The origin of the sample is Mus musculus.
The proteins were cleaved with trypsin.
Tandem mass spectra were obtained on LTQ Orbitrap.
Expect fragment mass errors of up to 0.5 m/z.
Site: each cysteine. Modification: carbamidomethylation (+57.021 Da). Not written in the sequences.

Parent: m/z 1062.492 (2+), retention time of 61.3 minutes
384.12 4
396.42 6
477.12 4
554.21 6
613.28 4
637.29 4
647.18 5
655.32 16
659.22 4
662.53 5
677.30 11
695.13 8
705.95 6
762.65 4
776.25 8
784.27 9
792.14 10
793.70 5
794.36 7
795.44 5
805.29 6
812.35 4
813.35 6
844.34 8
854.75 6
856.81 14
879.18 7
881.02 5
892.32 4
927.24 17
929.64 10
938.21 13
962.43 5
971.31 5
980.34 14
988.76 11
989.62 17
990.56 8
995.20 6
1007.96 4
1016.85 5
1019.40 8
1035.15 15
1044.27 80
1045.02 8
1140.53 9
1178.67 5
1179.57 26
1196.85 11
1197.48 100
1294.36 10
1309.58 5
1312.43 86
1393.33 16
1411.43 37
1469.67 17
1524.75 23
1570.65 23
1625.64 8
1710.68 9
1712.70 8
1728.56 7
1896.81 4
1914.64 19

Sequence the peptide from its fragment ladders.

For the precursor at m/z 1062.492 in charge state 2+, the neutral mass is 2122.969 Da.

y series from the C-terminal end, starting value H2O + H+ (19.018):
y ion 554.21: +535.19 = residues not identified by this step
y ion 655.32: +101.11 = T
y ion 792.14: +136.82 = H
y ion 879.18: +87.04 = S
y ion 980.34: +101.16 = T
y ion 1140.53: +160.19 = C(+57.02)
y ion 1197.48: +56.95 = G
y ion 1312.43: +114.95 = D
y ion 1411.43: +99.00 = V
y ion 1524.75: +113.32 = L/I
y ion 1625.64: +100.89 = T
y ion 1712.70: +87.06 = S
End of the y ladder to MH+: 411.28 = residues not identified by this step

In the b series, reading runs from the N-terminus and begins at a proton (1.007):
b ion 812.35: +811.34 = residues not identified by this step
b ion 927.24: +114.89 = D
b ion 1469.67: +542.43 = residues not identified by this step
b ion 1570.65: +100.98 = T
b ion 1728.56: +157.91 = a gap that may be A + S, or G + T (this step gives no order)
b ion 1914.64: +186.08 = W
Gap between the last b ion and the whole peptide (MH+, less water): 191.33 = residues not identified by this step

These steps get as far as (411.28 Da)STLVDGCTSHT(157.91 Da)W(191.33 Da), leaving the gaps open. I and L are not distinguished.

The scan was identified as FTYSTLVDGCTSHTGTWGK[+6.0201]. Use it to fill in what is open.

FTY weighs 411.179, for the gap of 411.28.
GT weighs 158.069, for the gap of 157.91.
GK[+6.0201] weighs 191.137, for the gap of 191.33.
Its calculated mass is 2122.973 Da, and the precursor gives 2122.969.

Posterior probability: 0.99
What each peak is:
- 384.12: a3
- 554.21: y5
- 637.29: y6-18
- 655.32: y6
- 695.13: b6-18
- 762.65: y14^2+
- 784.27: a7
- 792.14: y7
- 794.36: b7-18
- 795.44: b7-18 isotope
- 812.35: b7
- 813.35: y15^2+
- 856.81: y16^2+
- 879.18: y8
- 927.24: b8
- 938.21: y17^2+
- 962.43: y9-18
- 980.34: y9
- 988.76: y18^2+
- 1140.53: y10
- 1197.48: y11
- 1294.36: y12-18
- 1312.43: y12
- 1411.43: y13
- 1469.67: b13
- 1524.75: y14
- 1570.65: b14
- 1625.64: y15
- 1710.68: b16-18
- 1712.70: y16
- 1728.56: b16
- 1896.81: b17-18
- 1914.64: b17